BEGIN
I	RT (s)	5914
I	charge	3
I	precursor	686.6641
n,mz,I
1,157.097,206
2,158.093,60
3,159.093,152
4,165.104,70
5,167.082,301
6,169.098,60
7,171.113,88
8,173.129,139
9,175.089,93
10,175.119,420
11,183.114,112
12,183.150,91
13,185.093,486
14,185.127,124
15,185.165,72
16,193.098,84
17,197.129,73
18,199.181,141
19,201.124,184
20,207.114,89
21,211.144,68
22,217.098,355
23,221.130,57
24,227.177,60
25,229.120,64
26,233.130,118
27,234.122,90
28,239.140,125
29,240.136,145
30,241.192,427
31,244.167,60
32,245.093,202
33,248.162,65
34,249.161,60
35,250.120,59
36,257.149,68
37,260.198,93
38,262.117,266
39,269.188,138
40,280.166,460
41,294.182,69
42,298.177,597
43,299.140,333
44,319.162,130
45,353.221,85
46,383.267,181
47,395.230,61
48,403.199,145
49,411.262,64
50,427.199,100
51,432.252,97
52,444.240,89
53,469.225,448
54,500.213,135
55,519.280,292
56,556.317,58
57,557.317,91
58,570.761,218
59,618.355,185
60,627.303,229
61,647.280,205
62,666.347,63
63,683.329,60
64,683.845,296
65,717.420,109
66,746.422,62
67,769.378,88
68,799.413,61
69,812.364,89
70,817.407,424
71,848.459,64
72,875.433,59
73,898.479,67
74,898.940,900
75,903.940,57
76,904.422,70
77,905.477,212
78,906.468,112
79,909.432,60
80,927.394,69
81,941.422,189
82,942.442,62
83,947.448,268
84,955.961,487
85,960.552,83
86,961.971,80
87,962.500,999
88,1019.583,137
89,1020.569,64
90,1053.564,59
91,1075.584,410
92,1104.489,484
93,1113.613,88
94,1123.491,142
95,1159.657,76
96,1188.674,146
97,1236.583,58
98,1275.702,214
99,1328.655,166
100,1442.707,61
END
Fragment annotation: y(1) +R (175.119), y(3) +YM (469.225), y(6) +EVD (812.364), y(7) +D (927.394), y(9)^2 +GR (570.761), y(10)^2 +I (627.303), y(11)^2 +L (683.845), y(14)^2 +N[-17.0265]GL (817.407), y(15)^2 +Y (898.940), y(16)^2 +N (955.961), b(2) +FN (262.117), b(16)^2 (942.442), y(1)-NH3 (158.093), y(9)-NH3 (1123.491), y(10)-NH3 (1236.583), y(16)-NH3^2 (947.448), b(2)-NH3 (245.093), a(2) (234.122)
What it could be:
  FNYN[-17.0265]GLLIGRDEVDYMR [fair, 70%]
Observed mass: 2056.970 Da

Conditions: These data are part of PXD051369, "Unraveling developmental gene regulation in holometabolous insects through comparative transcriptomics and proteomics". Organism(s): Bombyx mori. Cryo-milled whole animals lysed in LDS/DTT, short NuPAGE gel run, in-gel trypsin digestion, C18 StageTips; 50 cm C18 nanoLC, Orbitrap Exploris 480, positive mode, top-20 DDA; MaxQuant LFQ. Recorded for this sample: material: whole animal; time: pupa, day 3 post-pupation; stage: pupa. Cleaved with trypsin. The measurements used Orbitrap Exploris 480 as the mass spectrometer and HCD for fragmentation.